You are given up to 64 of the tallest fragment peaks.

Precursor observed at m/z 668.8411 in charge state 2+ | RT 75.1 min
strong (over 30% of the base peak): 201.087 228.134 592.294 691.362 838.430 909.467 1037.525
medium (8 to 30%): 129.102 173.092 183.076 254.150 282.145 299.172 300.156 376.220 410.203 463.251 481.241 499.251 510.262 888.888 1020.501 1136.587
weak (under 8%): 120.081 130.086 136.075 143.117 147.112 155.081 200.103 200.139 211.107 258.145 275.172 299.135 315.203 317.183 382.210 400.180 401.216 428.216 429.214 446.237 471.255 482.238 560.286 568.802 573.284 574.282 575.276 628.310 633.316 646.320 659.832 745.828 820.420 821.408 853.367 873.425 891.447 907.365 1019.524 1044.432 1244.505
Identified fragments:
147.11 → y_1
275.17 → y_2
376.22 → y_3
463.25 → y_4
592.29 → y_5
691.36 → y_6
838.43 → y_7
909.47 → y_8
1037.53 → y_9
1136.59 → y_10
568.80 → y_10^2
201.09 → b_2
300.16 → b_3
428.22 → b_4
499.25 → b_5
646.32 → b_6
129.10 → y_1-H2O
130.09 → y_1-NH3
258.15 → y_2-NH3
574.28 → y_5-H2O
820.42 → y_7-H2O
821.41 → y_7-NH3
446.24 → y_8-H2O^2
1019.52 → y_9-H2O
1020.50 → y_9-NH3
510.26 → y_9-H2O^2
560.29 → y_10-NH3^2
183.08 → b_2-H2O
282.15 → b_3-H2O
410.20 → b_4-H2O
481.24 → b_5-H2O
628.31 → b_6-H2O
173.09 → a_2
471.26 → a_5
659.83 → parent-H2O^2
200.10 → internal QA
200.14 → internal VQ-CO
228.13 → internal VQ
299.17 → internal AVQ
120.08 → imm(F)
Match: EAVQAFVESTQK
Match confidence: almost certain
Modifications: none
Chemical formula: C58H93N15O21
Explained intensity: 86%
Cleavages seen: 10 of 11
Source protein: Argininosuccinate synthase (argG, C0D5U4)
Location: 347-358
Species: [Clostridium] asparagiforme
Measured neutral mass: 1335.668 Da
Order not fixed by the main ion series: E1-A2

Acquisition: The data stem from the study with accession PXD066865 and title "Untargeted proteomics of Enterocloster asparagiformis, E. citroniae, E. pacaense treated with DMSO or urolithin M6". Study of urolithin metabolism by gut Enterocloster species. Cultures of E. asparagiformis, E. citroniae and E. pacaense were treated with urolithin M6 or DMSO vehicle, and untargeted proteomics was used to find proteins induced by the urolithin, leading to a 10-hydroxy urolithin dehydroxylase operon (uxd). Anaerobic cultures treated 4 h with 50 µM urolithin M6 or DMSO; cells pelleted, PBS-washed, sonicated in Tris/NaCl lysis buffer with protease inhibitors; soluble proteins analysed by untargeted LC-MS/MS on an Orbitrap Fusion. The peptides result from digestion with trypsin. Measurements were performed with Orbitrap Fusion as the instrument.